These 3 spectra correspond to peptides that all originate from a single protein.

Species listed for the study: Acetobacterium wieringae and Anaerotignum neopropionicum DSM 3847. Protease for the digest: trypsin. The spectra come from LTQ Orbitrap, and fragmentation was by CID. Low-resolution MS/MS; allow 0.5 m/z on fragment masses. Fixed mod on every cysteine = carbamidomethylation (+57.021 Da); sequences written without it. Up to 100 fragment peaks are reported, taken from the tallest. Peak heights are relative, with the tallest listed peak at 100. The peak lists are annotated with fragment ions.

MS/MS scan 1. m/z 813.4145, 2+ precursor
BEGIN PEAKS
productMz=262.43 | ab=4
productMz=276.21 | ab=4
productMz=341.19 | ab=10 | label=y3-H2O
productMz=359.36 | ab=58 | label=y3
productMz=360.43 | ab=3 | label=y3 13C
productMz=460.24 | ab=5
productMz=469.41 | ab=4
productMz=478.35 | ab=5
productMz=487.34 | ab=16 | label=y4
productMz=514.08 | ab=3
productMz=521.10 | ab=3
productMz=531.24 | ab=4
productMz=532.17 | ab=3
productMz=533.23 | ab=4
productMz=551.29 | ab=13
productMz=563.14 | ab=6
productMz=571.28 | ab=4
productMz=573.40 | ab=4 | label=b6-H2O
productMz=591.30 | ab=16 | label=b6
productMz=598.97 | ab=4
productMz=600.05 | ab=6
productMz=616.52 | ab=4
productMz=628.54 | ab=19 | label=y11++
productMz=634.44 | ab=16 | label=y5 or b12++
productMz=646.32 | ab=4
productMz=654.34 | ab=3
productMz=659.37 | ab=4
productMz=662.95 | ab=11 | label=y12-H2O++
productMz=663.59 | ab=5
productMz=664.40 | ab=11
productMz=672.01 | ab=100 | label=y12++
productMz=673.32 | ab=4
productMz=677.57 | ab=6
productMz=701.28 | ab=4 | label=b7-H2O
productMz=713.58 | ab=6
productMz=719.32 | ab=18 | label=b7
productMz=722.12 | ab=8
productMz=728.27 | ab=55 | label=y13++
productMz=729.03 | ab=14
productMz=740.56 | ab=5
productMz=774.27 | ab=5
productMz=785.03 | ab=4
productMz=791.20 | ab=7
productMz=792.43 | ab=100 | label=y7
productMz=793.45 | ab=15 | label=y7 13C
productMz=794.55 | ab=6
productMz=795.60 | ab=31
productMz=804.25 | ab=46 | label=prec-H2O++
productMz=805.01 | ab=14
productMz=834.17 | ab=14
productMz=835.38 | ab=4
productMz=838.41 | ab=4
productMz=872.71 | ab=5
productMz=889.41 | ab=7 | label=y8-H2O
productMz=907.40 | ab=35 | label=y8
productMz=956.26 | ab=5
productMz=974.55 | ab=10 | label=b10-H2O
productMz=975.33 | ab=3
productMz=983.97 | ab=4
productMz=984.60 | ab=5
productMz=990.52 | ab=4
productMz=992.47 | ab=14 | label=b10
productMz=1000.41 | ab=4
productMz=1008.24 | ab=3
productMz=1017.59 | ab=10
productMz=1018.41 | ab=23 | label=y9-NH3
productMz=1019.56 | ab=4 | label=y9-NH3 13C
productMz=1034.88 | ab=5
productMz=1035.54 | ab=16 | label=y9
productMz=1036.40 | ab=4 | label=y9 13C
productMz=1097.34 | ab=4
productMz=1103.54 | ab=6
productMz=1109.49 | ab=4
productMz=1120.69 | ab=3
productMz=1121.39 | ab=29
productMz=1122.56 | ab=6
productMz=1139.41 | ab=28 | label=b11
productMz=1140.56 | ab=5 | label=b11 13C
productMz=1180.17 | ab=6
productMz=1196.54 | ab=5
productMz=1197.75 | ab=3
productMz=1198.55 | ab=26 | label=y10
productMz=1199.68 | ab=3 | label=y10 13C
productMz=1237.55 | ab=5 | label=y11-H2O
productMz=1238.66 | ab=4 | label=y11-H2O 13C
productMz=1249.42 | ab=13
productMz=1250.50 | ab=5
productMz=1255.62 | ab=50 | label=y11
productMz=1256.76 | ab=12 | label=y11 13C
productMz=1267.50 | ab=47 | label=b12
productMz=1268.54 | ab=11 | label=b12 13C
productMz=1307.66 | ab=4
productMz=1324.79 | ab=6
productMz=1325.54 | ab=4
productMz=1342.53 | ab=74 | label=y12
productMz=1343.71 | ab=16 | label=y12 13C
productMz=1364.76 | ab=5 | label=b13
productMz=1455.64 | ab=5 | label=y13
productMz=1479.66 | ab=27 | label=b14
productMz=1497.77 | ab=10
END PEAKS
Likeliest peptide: GLISGYQDGTFKPDK
Est. probability: 99%

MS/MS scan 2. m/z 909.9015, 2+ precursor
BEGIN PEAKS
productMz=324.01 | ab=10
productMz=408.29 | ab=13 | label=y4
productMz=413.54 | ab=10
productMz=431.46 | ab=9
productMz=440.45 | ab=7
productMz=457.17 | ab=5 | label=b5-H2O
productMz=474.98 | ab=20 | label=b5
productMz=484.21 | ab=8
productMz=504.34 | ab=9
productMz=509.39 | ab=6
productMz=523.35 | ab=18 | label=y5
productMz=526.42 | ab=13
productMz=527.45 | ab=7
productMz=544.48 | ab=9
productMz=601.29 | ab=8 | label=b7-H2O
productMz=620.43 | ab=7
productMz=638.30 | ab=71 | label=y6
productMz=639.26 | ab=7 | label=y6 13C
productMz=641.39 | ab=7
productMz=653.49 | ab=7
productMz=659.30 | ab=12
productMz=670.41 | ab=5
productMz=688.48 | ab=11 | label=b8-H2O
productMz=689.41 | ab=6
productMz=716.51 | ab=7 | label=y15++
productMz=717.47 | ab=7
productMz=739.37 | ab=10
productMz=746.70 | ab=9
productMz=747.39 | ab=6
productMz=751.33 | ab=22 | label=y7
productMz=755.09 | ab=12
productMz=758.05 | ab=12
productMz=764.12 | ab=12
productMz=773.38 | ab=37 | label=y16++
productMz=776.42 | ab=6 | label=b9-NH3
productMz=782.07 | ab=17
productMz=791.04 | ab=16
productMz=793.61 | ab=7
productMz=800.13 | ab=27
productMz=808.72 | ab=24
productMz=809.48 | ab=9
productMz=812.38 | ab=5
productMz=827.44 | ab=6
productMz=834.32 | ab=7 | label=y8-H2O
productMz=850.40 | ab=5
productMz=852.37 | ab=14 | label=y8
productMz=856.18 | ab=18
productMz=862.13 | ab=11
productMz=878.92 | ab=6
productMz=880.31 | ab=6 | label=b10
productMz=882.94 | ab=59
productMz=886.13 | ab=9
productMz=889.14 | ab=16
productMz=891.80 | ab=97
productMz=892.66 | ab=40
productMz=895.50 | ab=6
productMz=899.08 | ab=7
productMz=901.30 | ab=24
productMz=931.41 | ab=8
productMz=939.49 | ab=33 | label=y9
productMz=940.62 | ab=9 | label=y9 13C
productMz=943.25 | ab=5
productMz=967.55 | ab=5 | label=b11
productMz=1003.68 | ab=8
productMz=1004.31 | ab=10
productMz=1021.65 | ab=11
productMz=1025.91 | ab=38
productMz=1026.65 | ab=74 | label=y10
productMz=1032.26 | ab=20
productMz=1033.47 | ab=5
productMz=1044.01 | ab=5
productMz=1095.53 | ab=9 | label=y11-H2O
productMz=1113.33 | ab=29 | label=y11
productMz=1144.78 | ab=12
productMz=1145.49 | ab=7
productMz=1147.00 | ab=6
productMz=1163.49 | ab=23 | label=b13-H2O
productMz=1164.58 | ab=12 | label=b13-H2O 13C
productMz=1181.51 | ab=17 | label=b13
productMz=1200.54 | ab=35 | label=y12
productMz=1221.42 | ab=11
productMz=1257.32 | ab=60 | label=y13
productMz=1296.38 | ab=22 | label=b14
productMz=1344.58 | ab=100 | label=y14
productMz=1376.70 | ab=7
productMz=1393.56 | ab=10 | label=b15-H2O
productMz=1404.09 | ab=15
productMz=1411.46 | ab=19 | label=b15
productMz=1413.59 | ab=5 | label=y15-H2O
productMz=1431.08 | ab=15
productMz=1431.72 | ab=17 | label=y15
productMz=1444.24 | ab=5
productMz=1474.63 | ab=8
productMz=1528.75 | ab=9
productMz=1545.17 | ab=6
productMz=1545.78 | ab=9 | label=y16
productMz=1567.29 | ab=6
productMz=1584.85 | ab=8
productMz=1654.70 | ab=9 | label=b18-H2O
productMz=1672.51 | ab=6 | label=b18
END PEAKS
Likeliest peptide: TTANSSGSSSSTIDDSSSK
Est. probability: 99%

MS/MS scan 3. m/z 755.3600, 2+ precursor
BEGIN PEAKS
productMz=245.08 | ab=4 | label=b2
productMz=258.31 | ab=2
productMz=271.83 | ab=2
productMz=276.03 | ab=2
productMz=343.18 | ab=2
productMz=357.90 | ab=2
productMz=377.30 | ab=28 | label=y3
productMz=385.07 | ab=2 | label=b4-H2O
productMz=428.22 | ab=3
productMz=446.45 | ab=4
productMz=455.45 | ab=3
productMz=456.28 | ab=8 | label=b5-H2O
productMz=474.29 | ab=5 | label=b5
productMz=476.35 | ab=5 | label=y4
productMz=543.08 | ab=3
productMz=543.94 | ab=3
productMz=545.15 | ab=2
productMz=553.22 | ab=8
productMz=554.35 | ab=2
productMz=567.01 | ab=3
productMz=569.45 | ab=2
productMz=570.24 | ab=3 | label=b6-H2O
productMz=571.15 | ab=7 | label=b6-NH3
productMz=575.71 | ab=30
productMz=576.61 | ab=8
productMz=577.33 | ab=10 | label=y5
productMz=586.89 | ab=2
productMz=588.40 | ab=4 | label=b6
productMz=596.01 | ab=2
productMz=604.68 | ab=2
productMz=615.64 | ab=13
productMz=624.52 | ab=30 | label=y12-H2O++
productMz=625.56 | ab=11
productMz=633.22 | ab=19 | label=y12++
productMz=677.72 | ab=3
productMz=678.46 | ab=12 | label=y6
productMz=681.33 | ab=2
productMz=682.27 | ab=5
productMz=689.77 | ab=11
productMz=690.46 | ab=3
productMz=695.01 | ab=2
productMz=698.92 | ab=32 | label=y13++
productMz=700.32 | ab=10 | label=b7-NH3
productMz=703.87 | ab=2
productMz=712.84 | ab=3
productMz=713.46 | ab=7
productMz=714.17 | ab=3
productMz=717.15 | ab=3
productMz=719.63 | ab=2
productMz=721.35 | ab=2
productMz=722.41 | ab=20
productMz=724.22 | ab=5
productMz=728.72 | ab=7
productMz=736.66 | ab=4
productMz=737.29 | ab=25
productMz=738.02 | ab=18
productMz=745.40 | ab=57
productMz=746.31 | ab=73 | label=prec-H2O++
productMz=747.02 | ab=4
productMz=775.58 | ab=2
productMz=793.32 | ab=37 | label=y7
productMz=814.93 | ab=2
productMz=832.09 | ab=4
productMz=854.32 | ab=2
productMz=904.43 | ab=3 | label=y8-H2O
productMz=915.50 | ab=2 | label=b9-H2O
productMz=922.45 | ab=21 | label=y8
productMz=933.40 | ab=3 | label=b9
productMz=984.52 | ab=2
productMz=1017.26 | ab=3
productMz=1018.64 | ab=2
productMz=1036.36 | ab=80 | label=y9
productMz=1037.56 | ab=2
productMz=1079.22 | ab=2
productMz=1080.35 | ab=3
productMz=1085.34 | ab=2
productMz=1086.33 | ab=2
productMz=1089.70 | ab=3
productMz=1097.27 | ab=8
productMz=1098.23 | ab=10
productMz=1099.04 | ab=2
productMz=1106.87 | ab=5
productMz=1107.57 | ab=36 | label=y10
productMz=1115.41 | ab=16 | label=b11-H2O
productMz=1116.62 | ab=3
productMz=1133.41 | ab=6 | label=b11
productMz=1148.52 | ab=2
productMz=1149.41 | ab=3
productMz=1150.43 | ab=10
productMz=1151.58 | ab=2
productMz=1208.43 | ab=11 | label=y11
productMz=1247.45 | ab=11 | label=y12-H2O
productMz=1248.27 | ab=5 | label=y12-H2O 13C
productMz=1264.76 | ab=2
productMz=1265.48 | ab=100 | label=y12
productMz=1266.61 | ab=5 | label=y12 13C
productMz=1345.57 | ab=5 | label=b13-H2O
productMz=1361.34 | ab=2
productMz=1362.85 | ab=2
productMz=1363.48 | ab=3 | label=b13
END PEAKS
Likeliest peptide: IMGTANEDTTVTEK
Est. probability: 99%

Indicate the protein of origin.
Endo-1,4-beta-xylanase A (xynA1_11, A0A136WAY2, Anaerotignum neopropionicum).

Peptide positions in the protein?
GLISGYQDGTFKPDK (50-64), IMGTANEDTTVTEK (197-210), TTANSSGSSSSTIDDSSSK (418-436).

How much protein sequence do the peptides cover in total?
The peptides cover 48 of the 1477 residues, i.e. 3%.